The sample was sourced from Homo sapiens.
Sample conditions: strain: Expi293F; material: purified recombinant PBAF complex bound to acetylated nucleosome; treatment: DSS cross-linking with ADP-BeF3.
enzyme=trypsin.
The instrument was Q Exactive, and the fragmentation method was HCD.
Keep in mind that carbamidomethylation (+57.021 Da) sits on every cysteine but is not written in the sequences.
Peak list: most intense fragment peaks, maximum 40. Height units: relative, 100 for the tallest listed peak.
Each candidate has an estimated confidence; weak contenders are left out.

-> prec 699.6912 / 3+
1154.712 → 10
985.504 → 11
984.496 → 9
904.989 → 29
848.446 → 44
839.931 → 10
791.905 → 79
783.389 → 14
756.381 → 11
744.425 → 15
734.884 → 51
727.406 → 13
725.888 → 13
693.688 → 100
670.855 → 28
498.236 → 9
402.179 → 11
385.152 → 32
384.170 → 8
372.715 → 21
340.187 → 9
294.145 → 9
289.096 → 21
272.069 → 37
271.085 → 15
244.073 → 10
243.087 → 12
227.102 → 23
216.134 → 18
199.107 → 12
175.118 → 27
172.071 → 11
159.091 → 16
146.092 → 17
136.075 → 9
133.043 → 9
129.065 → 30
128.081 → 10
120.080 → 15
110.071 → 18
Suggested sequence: QCLLNGAPELAADWLNRR - 90%
Mods: only the fixed ones; Theoretical neutral mass: 2096.0585 Da; Share of listed intensity explained: 80%; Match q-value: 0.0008; Taxon: Homo sapiens; Residues whose order the peaks leave open: Q1-C2, G6-A7, P8-D13, W14-R17
Fragment ions: 175.118 -> y1, 744.425 -> y5, 372.715 -> y5²⁺, 670.855 -> y11²⁺, 734.884 -> y13²⁺, 791.905 -> y14²⁺, 848.446 -> y15²⁺, 904.989 -> y16²⁺, 289.096 -> b2, 402.179 -> b3, 984.496 -> y8-NH3, 783.389 -> y14-NH3²⁺, 839.931 -> y15-NH3²⁺, 271.085 -> b2-H2O, 272.069 -> b2-NH3, 384.170 -> b3-H2O, 385.152 -> b3-NH3, 498.236 -> b4-NH3, 693.688 -> precursor-H2O³⁺, 129.065 -> int GA, 172.071 -> int NG, 199.107 -> int PE-CO, 227.102 -> int PE, 340.187 -> int PEL, 133.043 -> imm C(cam), 159.091 -> imm W, 985.504 -> y8-NH3+i